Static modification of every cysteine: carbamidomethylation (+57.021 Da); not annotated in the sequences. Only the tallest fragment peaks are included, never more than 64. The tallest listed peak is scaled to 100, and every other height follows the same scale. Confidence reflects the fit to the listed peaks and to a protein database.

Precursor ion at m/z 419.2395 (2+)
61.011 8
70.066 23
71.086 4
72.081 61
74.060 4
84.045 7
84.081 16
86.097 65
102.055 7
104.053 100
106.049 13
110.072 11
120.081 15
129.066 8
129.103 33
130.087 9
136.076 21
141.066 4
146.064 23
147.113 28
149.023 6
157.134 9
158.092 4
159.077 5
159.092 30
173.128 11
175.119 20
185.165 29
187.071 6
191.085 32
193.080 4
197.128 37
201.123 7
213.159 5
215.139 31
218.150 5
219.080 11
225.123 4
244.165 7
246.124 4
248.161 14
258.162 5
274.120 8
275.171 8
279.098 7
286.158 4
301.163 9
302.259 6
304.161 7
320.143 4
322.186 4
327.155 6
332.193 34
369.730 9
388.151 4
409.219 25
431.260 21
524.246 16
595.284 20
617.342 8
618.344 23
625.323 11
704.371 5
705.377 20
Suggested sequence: VLDYVTK
Estimated confidence: 75%
Not ruled out: nothing close
Explained peaks: 147.113 = y1 | 248.161 = y2 | 625.323 = y5 | 213.159 = b2 | 129.103 = y1-H2O | 130.087 = y1-NH3 | 304.161 = y5-H2O++ | 185.165 = a2 | 72.081 = imm V | 74.060 = imm T | 84.081 = imm K-NH3 | 86.097 = imm L/I | 136.076 = imm Y
Further peaks fit a co-eluting peptide: MSWVGGAK (2+, m/z 418.21): 218.150 = y2 | 219.080 = b2 | 275.171 = y3 | 332.193 = y4 | 431.260 = y5 | 617.342 = y6 | 704.371 = y7

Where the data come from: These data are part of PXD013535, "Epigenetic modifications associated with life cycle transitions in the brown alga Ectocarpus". The sample was prepared from Ectocarpus siliculosus. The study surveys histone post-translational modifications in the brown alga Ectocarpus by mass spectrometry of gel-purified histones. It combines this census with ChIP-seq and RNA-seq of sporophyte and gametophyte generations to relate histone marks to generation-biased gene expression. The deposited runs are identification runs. Sample conditions: strain: Ec32; material: histones from isolated nuclei; extract: acid-extracted histones, SDS-PAGE gel band, protease digest. Proteolysis: trypsin. Run on Q Exactive HF-X, fragmented with HCD.